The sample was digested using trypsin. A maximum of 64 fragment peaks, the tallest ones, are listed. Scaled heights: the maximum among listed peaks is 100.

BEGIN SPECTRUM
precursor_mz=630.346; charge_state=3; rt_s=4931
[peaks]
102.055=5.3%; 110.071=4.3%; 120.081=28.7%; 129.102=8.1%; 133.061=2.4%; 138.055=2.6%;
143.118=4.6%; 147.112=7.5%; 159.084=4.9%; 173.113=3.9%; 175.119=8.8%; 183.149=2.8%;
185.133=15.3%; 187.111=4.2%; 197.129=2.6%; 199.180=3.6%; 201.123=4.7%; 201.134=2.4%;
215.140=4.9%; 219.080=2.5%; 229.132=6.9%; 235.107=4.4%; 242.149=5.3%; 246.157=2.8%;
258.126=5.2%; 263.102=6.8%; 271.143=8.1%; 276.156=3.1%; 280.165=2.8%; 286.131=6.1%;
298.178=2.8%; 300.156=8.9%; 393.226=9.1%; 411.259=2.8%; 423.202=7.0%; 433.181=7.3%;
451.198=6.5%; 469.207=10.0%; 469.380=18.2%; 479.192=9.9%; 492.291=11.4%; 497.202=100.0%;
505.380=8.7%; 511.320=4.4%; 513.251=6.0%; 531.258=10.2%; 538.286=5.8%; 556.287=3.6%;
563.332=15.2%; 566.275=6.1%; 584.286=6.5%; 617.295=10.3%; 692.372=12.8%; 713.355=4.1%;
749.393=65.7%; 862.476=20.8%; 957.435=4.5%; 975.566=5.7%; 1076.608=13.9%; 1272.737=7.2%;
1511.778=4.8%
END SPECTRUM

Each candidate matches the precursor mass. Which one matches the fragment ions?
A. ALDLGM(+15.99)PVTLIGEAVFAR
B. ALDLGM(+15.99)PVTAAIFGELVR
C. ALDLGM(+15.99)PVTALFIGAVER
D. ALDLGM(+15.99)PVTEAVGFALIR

Answer: A

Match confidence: 0.99
Peak assignments:
- 102.055: immonium E
- 120.081: immonium F
- 175.119: y1
- 229.132: y2-NH3
- 246.157: y2
- 280.165: internal-PVT-H2O
- 298.178: internal-PVT
- 300.156: b3
- 393.226: y3
- 411.259: internal-PVTL
- 492.291: y4
- 563.332: y5
- 617.295: b6
- 692.372: y6
- 749.393: y7
- 862.476: y8
- 975.566: y9
- 1076.608: y10
- 1272.737: y12